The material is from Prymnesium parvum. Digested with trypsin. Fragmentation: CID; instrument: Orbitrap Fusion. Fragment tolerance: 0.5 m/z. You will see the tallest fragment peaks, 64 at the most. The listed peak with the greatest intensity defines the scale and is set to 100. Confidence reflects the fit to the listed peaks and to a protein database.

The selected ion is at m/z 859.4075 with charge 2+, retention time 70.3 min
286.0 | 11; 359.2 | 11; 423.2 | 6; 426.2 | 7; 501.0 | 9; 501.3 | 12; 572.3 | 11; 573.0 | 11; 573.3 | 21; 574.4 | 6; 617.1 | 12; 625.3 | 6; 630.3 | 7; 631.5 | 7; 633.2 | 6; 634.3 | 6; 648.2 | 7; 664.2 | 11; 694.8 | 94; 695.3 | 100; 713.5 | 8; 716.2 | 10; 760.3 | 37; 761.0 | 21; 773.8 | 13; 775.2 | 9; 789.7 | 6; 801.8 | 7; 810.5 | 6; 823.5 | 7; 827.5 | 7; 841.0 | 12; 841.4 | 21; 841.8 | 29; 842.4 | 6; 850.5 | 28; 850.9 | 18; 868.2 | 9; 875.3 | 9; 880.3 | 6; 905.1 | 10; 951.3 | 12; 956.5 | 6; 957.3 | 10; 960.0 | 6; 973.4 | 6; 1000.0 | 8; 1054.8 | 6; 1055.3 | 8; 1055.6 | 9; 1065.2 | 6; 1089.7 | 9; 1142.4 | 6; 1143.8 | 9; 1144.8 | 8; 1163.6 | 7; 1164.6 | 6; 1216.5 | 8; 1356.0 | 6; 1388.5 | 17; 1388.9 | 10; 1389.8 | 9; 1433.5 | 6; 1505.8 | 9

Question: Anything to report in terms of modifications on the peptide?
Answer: Yes. To report: carbamidomethylation on C8.

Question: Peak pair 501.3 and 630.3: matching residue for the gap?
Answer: The peaks are 129.0 apart, matching glutamate (E) with residue mass 129.0.

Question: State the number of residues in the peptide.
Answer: The peptide has 15 residues.

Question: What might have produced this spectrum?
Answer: VVMPQEEC(cam)DEAAIVK
Confidence: 99%

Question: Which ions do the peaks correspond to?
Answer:
359.2  y3
501.3  y5
630.3  y6
905.1  y8
1163.6  y10
1388.5  y12
694.8  y12²⁺
760.3  y13²⁺
973.4  b8
573.3  y10-H2O²⁺
956.5  b8-NH3
850.5  p-H2O²⁺
1164.6  y10 13C

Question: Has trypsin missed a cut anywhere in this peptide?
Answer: No, none.